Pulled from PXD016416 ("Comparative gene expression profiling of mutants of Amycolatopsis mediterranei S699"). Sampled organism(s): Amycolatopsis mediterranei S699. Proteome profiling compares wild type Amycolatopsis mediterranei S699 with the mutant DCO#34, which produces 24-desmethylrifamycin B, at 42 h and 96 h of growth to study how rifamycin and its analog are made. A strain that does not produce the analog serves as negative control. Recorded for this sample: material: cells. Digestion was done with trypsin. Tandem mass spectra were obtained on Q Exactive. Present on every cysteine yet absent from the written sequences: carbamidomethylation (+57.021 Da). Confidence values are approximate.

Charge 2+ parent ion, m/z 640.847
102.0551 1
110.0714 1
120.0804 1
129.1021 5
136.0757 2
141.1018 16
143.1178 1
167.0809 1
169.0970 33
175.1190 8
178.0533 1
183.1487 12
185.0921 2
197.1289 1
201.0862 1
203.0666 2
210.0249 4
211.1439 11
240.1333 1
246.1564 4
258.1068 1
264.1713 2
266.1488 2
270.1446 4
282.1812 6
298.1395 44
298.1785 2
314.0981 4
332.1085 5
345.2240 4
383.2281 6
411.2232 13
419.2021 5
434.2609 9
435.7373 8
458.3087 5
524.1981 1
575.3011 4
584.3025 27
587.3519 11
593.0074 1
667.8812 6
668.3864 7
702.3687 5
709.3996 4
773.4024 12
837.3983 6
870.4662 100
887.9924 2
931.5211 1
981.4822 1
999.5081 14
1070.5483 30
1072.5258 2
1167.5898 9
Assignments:
mz,ion
175.1190,y1 +R
246.1564,y2 +A
345.2240,y3 +V
458.3087,y4 +L
587.3519,y5 +E
870.4662,y8 +PAD
435.7373,y8^2
999.5081,y9 +E
1070.5483,y10 +A
1167.5898,y11 +P
584.3025,y11^2
211.1439,b2 +IP
282.1812,b3 +A
411.2232,b4 +E
575.3011,y11-H2O^2
264.1713,b3-H2O
183.1487,a2
383.2281,a4
141.1018,int PA-CO
169.0970,int PA
201.0862,int AE
298.1395,int PAE
102.0551,E immonium
Candidate peptides:
* IPAEPADELVAR | high, 99%
Modified residues: none
Formula: C56H93N15O19
Explained intensity: 78%
Backbone bonds with an ion: 9 of 11
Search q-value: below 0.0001
Species: Amycolatopsis mediterranei
Neutral mass: 1279.679 Da
Stretches of unproven order: P5-D7